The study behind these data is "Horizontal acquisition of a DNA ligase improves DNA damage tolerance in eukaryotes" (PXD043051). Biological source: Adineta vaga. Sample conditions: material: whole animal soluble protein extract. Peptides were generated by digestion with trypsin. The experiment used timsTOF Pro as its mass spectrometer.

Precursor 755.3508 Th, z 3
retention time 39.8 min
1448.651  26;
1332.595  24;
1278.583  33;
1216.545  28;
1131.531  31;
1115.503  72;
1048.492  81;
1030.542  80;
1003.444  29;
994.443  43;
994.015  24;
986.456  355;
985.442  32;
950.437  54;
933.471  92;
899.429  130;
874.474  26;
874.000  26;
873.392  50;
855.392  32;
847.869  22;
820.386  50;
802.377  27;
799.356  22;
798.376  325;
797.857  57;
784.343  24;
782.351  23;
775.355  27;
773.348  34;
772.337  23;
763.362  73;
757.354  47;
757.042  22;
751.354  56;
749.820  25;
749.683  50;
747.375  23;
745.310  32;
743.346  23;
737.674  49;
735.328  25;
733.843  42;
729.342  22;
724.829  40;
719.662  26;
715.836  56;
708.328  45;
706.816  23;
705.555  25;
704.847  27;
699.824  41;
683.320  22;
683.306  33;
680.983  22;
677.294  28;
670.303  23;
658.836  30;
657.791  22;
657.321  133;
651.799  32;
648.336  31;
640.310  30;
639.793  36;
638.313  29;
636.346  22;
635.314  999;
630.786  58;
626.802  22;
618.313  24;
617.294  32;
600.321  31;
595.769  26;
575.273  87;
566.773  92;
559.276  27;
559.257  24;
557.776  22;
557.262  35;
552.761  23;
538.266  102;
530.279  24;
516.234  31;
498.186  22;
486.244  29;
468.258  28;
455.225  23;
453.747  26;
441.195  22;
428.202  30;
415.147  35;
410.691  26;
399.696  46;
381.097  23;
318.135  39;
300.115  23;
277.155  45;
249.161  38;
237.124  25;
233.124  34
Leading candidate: YIKENS[+27.9949]GIDTESTYPYEAR (low, 45%); else YIKENS[+27.9949]GLDTESTYPYEAR (low, 45%)
Mass alone cannot separate the I and L versions.
Precursor neutral mass: 2263.031 Da
Assignments under the best match:
  635.314 y5
  986.456 y8
  798.376 y6
  899.429 y7
  538.266 y4
  933.471 b8
  575.273 b10(2+)
  1048.492 b9
  763.362 b6
  1115.503 y9
  630.786 b11-H2O(2+)
  751.354 y13(2+)
  749.683 parent-NH3(3+)
  820.386 b7
  399.696 y6(2+)
  277.155 b2
  994.443 y17(2+)
  733.843 b13(2+)
  724.829 b13-H2O(2+)
  249.161 a2
  639.793 b11(2+)
  683.306 b12(2+)
  1278.583 b11
  855.392 b15-NH3(2+)
  617.294 y5-H2O
  985.442 y17-H2O(2+)
  516.234 b9-NH3(2+)
  1131.531 b10-H2O
  648.336 b5
  1216.545 y10
  802.377 b7-H2O
  410.691 b7(2+)
  1448.651 b13-H2O